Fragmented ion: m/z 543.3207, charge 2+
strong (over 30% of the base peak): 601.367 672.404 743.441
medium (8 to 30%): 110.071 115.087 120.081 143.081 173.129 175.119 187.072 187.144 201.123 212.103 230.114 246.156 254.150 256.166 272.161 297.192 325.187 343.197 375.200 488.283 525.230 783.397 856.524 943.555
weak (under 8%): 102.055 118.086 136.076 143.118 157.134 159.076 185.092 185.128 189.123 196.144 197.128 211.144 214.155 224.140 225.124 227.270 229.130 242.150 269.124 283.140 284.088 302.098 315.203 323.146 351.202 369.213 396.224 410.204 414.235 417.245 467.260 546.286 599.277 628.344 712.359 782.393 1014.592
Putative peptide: AASLAAILEAR
Confidence in the match: 0.99
Mods: none; Elemental formula: C47H84N14O15; Precursor mass error: +2.6 ppm; Intensity explained: 73%; Bonds covered: 10 of 10; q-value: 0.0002
Explained peaks:
102.055,imm. E
115.087,a2
143.081,b2
157.134,int(LA-CO)
159.076,int(AS)
173.129,int(SL-CO)
175.119,y1
185.128,int(LA)
201.123,int(SL)
212.103,b3-H2O
229.130,y2-NH3
230.114,b3
246.156,y2
254.150,int(ASL-H2O)
256.166,int(LAA)
272.161,int(ASL)
315.203,a4
325.187,b4-H2O
343.197,b4
375.200,y3
396.224,b5-H2O
414.235,b5
467.260,b6-H2O
488.283,y4
601.367,y5
672.404,y6
743.441,y7
856.524,y8
943.555,y9
1014.592,y10

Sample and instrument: Enzyme: trypsin. MS2 fragmentation method: HCD.